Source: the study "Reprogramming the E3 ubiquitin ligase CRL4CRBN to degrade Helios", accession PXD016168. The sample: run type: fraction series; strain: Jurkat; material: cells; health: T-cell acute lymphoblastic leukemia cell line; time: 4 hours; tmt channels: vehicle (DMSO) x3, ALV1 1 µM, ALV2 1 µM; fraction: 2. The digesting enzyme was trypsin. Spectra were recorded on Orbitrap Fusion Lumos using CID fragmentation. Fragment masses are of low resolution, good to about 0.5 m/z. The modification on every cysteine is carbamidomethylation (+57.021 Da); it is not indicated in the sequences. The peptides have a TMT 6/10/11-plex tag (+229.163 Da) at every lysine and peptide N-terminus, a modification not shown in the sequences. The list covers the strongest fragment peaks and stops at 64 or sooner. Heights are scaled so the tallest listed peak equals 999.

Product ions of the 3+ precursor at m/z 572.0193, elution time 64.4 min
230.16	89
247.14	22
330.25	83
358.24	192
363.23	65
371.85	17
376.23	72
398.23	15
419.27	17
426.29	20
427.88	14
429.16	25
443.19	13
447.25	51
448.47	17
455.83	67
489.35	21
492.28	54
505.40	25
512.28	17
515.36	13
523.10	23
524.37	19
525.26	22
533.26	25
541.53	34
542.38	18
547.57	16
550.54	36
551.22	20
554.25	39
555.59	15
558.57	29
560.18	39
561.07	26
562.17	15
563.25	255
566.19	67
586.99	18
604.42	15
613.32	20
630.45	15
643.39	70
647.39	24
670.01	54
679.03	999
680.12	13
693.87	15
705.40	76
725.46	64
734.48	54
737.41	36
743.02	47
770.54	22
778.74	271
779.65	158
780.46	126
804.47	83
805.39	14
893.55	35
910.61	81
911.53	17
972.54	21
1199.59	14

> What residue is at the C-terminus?
It is lysine (K).

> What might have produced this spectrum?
{"QPSYVPAPLRK": "almost certain, 99%"}

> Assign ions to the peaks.
- y10(2+), 679.03
- b1, 358.24
- b5, 804.47
- a1, 330.25
- y6, 910.61
- b4, 705.40
- y1, 376.23
- y6(2+), 455.83
- y4-NH3, 725.46
- y6-NH3, 893.55
- y7(2+), 505.40
- b3-NH3, 525.26
- b7, 972.54
- y6 13C, 911.53
- b5 13C, 805.39

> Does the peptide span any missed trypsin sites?
Cleavage did not occur after R10; the total is 1.

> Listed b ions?
b1, b4, b5 and b7.

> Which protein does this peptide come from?
LIM domain only protein 7 (LMO7, Q8WWI1), residues 320 to 330.